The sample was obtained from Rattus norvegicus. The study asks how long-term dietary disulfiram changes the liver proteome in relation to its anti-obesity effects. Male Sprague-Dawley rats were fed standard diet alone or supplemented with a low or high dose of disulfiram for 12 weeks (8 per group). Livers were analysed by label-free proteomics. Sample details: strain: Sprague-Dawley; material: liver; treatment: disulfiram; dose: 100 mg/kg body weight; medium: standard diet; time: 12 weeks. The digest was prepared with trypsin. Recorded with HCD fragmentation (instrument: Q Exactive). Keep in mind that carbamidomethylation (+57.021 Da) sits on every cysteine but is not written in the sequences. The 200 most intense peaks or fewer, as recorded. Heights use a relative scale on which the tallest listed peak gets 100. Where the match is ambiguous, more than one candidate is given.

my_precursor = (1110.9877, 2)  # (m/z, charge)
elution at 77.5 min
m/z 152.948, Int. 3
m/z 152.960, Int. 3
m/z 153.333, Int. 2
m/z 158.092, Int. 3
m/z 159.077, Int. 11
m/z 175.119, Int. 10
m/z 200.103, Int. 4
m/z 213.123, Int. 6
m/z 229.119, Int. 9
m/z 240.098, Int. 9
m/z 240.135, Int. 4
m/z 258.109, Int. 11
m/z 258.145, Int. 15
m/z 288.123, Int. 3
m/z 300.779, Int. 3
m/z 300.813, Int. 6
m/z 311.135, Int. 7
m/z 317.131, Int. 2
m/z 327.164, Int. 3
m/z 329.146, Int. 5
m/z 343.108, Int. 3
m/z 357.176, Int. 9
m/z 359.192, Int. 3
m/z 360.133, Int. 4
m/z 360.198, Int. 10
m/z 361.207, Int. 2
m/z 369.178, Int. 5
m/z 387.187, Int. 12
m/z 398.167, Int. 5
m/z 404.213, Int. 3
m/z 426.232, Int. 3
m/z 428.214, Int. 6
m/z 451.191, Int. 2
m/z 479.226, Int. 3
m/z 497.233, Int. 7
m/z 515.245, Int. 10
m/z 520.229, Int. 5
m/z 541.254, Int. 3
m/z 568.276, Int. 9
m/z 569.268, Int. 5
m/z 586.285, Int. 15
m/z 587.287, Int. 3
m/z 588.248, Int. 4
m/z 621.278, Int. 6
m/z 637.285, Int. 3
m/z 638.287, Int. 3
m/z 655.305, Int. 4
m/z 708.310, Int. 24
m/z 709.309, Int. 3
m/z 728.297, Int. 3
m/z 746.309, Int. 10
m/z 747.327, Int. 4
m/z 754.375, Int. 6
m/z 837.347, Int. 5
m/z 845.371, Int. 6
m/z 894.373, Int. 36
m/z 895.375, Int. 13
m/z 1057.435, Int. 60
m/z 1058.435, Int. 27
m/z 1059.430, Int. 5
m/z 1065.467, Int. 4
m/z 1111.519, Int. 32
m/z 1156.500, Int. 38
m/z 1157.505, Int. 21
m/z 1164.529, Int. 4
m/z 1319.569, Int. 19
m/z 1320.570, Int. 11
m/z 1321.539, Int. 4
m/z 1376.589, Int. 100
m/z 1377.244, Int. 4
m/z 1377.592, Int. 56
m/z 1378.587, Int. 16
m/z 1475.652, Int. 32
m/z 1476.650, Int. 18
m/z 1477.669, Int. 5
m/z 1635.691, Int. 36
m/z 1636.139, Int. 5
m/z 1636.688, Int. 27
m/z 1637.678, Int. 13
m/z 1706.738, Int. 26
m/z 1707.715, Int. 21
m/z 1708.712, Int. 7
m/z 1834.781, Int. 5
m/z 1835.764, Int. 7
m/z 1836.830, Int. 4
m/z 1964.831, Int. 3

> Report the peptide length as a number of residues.
Its length is 20 residues.

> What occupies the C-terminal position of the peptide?
Residue: arginine (R).

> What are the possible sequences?
SAVEQACVGYVYGESTCGQR - 99%

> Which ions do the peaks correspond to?
1376.589 -> y12, 1057.435 -> y9, 1377.592 -> y12 isotope, 1156.500 -> y10, 1635.691 -> y14, 894.373 -> y8, 1475.652 -> y13, 1636.688 -> y14 isotope, 1058.435 -> y9 isotope, 1706.738 -> y15, 708.310 -> y6, 1157.505 -> y10 isotope, 1319.569 -> y11, 1476.650 -> y13 isotope, 1378.587 -> y12 2nd isotope, 586.285 -> b6, 258.145 -> b3, 895.375 -> y8 isotope, 1637.678 -> y14 2nd isotope, 387.187 -> b4, 159.077 -> b2, 1320.570 -> y11 isotope, 258.109 -> int EQ, 515.245 -> b5, 360.198 -> y3, 746.309 -> b7, 175.119 -> y1, 229.119 -> int VE, 357.176 -> int VEQ, 568.276 -> b6-H2O, 240.098 -> int EQ-H2O, 311.135 -> int EQA-H2O, 497.233 -> b5-H2O, 428.214 -> int AVEQ, 621.278 -> y5, 845.371 -> b8, 837.347 -> y7, 369.178 -> b4-H2O, 520.229 -> y4, 329.146 -> int EQA, 1059.430 -> y9 2nd isotope, 1834.781 -> y16, 1065.467 -> b10, 1164.529 -> b11, 360.133 -> int QAC, 200.103 -> int QA, 240.135 -> b3-H2O, 728.297 -> b7-H2O, 709.309 -> y6 isotope, 359.192 -> a4, 587.287 -> b6 isotope, 158.092 -> y1-NH3

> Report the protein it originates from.
Sterol carrier protein 2 (Scp2, P11915), residues 55 to 74.

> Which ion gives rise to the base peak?
The signal at m/z 1376.589 is annotated y12: the last 12 residues (GYVYGESTCGQR), charge 1+.

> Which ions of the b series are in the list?
b2, b3, b4, b5, b6, b7, b8, b10 and b11.